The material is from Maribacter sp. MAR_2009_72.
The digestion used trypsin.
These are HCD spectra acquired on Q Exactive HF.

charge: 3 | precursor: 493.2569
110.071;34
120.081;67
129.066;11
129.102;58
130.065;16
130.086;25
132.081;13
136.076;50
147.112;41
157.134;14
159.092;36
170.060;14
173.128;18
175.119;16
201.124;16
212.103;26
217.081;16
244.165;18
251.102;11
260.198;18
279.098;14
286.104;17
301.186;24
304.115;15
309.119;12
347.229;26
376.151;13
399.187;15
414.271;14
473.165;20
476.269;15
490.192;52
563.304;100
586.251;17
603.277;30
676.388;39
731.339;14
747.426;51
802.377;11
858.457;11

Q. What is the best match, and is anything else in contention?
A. NPDYIQALSESIK
Confidence: high

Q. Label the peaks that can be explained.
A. 129.102 -> y1-H2O; 130.086 -> y1-NH3; 136.076 -> imm(Y); 147.112 -> y1; 173.128 -> int(LS-CO); 201.124 -> int(LS); 212.103 -> b2; 217.081 -> int(SE); 251.102 -> int(DY-CO); 260.198 -> y2; 279.098 -> int(DY); 286.104 -> int(SES-H2O); 304.115 -> int(SES); 309.119 -> b3-H2O; 347.229 -> y3; 376.151 -> int(PDY); 473.165 -> b4-NH3; 476.269 -> y4; 490.192 -> b4; 563.304 -> y5; 586.251 -> b5-NH3; 603.277 -> b5; 676.388 -> y6; 731.339 -> b6; 747.426 -> y7; 802.377 -> b7; 858.457 -> y8-NH3

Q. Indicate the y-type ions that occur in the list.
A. y1, y2, y3, y4, y5, y6 and y7.

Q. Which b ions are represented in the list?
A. b2, b4, b5, b6 and b7.